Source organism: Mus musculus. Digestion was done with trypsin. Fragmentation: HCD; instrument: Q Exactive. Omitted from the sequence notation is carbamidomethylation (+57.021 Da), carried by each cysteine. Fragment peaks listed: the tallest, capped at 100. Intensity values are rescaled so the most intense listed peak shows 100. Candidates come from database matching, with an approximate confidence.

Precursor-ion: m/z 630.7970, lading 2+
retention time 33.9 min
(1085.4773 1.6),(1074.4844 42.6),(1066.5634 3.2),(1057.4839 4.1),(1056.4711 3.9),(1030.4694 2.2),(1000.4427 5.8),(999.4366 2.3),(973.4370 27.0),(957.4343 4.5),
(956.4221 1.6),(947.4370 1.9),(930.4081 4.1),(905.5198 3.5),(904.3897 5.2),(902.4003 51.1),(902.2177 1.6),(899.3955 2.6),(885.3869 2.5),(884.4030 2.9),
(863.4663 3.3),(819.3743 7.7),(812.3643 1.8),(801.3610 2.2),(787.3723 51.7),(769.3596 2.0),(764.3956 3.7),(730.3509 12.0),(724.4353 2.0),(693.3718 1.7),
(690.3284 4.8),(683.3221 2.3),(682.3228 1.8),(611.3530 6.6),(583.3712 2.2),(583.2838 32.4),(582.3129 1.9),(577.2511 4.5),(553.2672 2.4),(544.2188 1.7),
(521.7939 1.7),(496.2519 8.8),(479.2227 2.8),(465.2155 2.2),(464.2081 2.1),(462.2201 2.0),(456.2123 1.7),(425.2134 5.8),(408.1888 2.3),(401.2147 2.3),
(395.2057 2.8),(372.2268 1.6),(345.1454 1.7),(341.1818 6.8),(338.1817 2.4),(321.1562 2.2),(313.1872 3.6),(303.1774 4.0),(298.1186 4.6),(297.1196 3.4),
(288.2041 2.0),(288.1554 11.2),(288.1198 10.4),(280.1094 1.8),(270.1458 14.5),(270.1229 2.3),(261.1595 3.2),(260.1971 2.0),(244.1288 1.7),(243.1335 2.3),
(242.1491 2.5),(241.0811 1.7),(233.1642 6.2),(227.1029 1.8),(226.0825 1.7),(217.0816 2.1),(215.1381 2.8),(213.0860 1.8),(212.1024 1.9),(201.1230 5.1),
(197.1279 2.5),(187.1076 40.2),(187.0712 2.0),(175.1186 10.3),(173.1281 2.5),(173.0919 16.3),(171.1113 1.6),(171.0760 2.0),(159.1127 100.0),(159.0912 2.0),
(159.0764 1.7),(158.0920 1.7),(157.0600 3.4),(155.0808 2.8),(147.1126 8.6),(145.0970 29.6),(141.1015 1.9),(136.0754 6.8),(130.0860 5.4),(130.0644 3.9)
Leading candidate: SVTADGFSASYR
Conf.: confident
Theoretical neutral mass: 1259.5782 Da; Share of listed intensity explained: 72%; Bonds covered: 10 of 11; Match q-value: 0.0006; Source protein: Procollagen C-endopeptidase enhancer 1 (Pcolce, Q61398); Protein positions: 259-270; Organism: Mus musculus; Measured neutral mass: 1259.579 Da; Stretches of unproven order: S1-V2
What each peak is: 159.1127 [a2], 787.3723 [y7], 902.4003 [y8], 1074.4844 [y10], 187.1076 [b2], 583.2838 [y5], 145.0970 [TA-CO internal], 973.4370 [y9], 173.0919 [TA internal], 270.1458 [b3-H2O], 730.3509 [y6], 288.1554 [b3], 288.1198 [TAD internal], 175.1186 [y1], 496.2519 [y4], 136.0754 [imm. Y], 341.1818 [b4-H2O], 425.2134 [y3], 201.1230 [VT internal], 1056.4711 [y10-H2O], 155.0808 [TA-H2O internal], 479.2227 [y4-NH3], 173.1281 [VT-CO internal], 338.1817 [y2], 408.1888 [y3-NH3], 321.1562 [y2-NH3], 187.0712 [AD internal], 769.3596 [y7-H2O], 158.0920 [y1-NH3], 159.0764 [SA internal], 456.2123 [b5-H2O]